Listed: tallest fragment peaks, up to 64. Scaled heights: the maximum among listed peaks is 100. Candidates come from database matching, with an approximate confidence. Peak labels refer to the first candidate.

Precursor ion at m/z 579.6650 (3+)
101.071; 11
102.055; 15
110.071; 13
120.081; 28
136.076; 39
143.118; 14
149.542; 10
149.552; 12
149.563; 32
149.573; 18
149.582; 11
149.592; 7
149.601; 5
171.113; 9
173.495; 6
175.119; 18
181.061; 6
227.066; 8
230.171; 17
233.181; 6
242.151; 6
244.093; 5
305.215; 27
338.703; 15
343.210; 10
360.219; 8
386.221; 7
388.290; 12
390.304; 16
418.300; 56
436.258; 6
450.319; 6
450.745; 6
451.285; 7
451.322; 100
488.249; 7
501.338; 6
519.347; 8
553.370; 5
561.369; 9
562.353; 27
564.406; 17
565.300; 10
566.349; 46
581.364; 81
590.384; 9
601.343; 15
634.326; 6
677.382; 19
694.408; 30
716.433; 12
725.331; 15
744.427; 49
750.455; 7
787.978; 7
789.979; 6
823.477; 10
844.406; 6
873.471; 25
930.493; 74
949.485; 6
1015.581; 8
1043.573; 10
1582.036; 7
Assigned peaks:
m/z 451.32: y1
m/z 566.35: y2
m/z 694.41: y3
m/z 418.30: b1
m/z 581.36: b2
m/z 744.43: b3
m/z 873.47: b4
m/z 930.49: b5
m/z 1043.57: b6
m/z 677.38: y3-17
m/z 338.70: y3-18^2
m/z 390.30: a1
m/z 553.37: a2
m/z 716.43: a3
m/z 1015.58: a6
m/z 143.12: int GL-28
m/z 171.11: int GL
m/z 242.15: int LQ
m/z 244.09: int QD
m/z 101.07: Imm-Q
m/z 102.06: Imm-E
m/z 136.08: Imm-Y
m/z 305.22: whole tag
ID: (+304.21)-LYYEGLQDK(+304.21) 99%
Mods: a TMTpro tag on the N-terminus and a TMTpro tag on K9; Chemical formula: C68[13C]14H127N13[15N]4O23; Calculated monoisotopic mass: 1735.9642 Da; Precursor mass error: +5.2 ppm; Explained intensity: 61%; Backbone bonds with an ion: 8 of 8; From protein: Hepatocyte growth factor-regulated tyrosine kinase substrate (Hgs, Q99LI8); Protein's organism: Mus musculus; Observed mass: 1735.973 Da

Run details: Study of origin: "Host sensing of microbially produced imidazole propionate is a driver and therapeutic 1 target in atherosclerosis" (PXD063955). Species sampled: Mus musculus. Protein digestion was performed with trypsin. Fragment spectra were generated by HCD and measured on Orbitrap Fusion.